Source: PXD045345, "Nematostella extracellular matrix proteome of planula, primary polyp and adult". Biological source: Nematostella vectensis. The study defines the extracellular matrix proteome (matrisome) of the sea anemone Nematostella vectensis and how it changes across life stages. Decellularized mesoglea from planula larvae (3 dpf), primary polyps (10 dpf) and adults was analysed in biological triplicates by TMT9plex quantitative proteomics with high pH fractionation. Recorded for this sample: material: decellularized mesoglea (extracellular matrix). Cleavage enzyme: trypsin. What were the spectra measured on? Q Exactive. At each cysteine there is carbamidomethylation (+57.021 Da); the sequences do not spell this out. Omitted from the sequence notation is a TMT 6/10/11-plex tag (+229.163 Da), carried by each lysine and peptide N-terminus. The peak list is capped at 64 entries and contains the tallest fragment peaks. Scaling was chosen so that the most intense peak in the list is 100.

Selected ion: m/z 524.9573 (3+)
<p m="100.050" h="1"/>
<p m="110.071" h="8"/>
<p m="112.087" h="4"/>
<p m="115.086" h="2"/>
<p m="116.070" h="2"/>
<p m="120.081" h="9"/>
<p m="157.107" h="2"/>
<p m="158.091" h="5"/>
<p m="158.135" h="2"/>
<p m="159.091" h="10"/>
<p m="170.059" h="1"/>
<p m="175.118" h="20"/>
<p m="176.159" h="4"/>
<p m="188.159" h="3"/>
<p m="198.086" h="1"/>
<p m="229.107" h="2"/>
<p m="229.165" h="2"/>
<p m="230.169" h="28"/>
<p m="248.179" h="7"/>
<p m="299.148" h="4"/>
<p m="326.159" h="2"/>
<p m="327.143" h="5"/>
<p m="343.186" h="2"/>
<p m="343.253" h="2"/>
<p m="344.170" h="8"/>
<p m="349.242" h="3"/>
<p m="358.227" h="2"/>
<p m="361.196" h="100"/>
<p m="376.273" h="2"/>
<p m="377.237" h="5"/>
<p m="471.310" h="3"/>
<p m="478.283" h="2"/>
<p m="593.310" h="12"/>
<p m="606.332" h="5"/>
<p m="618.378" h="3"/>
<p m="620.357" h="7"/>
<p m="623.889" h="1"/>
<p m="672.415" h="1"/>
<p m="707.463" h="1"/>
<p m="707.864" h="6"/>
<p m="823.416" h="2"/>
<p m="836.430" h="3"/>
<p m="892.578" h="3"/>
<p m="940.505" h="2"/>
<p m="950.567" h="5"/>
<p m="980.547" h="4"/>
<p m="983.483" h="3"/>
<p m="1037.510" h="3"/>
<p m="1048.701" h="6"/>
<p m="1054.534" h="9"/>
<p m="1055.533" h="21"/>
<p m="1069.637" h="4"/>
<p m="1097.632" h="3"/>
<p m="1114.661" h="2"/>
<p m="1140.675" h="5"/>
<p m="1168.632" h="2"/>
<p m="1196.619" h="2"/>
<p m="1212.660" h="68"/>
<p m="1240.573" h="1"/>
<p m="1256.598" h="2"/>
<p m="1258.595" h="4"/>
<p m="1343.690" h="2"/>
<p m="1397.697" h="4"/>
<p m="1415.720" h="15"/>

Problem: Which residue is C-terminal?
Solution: It is arginine (R).

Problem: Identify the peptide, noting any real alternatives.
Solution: FTDKFDWR
Certainty: 0.99
Other possibilities: none in contention

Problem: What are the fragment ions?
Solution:
- Imm-R-NH3, 112.09
- Imm-F, 120.08
- y1-H2O+, 157.11
- y1-NH3+, 158.09
- Imm-W, 159.09
- y1+, 175.12
- whole tag, 230.17
- y2-H2O+, 343.19
- y2-NH3+, 344.17
- a1+, 349.24
- y2+, 361.20
- b1+, 377.24
- b2+, 478.28
- b3+, 593.31
- int(DKF), 620.36
- b4+, 950.57
- y5+, 980.55
- a5+, 1069.64
- b5+, 1097.63
- y7+, 1196.62
- b6+, 1212.66

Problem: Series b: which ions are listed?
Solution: b1, b2, b3, b4, b5 and b6.